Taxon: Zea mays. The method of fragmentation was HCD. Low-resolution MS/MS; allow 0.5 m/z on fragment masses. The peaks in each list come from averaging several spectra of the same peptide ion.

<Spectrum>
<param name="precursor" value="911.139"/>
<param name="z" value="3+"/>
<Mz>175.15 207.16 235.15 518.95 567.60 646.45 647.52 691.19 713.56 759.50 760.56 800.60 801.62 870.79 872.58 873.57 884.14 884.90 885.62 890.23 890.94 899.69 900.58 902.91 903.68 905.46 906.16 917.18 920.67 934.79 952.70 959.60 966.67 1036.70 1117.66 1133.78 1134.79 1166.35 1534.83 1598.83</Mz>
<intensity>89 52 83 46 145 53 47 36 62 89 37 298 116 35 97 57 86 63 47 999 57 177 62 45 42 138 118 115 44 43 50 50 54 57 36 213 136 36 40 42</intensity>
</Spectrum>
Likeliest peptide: RVEFNIISGTSM(+15.99)SC(+57.02)PHVSGLAALLR [0.99]
Modified residues: oxidation on M12 and carbamidomethylation on C14
Elemental formula: C117H195N35O36S2
Intensity explained: 55%
Bonds covered: 13 of 24
Ion assignments:
y1	175.15
y10^2	518.95
y11^2	567.60
b5	646.45
y13^2	691.19
y7	713.56
b6	759.50
b6+i	760.56
y8	800.60
y8+i	801.62
b7	872.58
b7+i	873.57
y9	899.69
y9+i	900.58
parent-H2O^3	905.46
b16^2	917.18
b8	959.60
b17^2	966.67
y10	1036.70
b10	1117.66
y11	1133.78
y11+i	1134.79
b22^2	1166.35
b14	1598.83